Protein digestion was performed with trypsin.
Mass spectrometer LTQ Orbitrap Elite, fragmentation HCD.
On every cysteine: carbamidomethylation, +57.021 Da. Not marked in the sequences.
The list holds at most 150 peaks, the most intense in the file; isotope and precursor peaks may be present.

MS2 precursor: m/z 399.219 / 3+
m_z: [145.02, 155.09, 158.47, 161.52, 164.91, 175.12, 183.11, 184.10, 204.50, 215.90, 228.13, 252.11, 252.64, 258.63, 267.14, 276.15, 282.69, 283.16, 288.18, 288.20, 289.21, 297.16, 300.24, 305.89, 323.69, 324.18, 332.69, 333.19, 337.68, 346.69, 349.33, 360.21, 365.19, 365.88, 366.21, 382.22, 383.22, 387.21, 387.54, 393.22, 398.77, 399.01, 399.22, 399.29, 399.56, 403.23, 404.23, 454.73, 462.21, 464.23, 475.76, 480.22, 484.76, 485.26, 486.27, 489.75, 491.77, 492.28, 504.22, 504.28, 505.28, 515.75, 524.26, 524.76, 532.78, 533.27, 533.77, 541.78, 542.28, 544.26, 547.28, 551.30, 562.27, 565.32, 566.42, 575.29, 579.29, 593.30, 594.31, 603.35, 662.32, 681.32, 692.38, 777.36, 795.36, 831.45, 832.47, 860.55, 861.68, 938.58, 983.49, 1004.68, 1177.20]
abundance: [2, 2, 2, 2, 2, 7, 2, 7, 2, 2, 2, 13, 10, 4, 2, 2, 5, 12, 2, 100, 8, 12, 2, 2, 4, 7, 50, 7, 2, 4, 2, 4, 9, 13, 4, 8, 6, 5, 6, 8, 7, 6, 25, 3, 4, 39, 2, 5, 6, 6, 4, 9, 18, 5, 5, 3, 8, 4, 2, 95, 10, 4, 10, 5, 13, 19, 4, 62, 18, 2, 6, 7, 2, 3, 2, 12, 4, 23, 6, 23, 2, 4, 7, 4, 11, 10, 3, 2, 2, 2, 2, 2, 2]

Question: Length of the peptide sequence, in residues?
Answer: 9 residues long.

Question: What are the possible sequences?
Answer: LNHK[Succinyl]VTDLR
Assignment confidence: 99%

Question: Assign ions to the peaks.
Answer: 175.12 = y1; 288.20 = y2; 403.23 = y3; 504.28 = y4; 252.64 = y4 2+; 603.35 = y5; 831.45 = y6; 484.76 = y7 2+; 541.78 = y8 2+; 228.13 = b2; 365.19 = b3; 593.30 = b4; 297.16 = b4 2+; 692.38 = b5; 346.69 = b5 2+; 454.73 = b7 2+; 486.27 = y4-H2O; 475.76 = y7-H2O 2+; 532.78 = y8-H2O 2+; 533.27 = y8-NH3 2+; 575.29 = b4-H2O; 337.68 = b5-H2O 2+; 393.22 = precursor-H2O 3+; 399.22 = precursor 3+; 252.11 = internal NH; 480.22 = internal NHK[Succinyl]; 544.26 = internal K[Succinyl]VTD; 579.29 = internal NHK[Succinyl]V; 289.21 = y2 13C; 399.56 = precursor 3+ 13C; 404.23 = y3 13C; 485.26 = y7 2+ 13C; 505.28 = y4 13C; 533.77 = y8-NH3 2+ 13C; 542.28 = y8 2+ 13C; 594.31 = b4 13C

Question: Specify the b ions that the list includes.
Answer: b2, b3, b4, b5 and b7.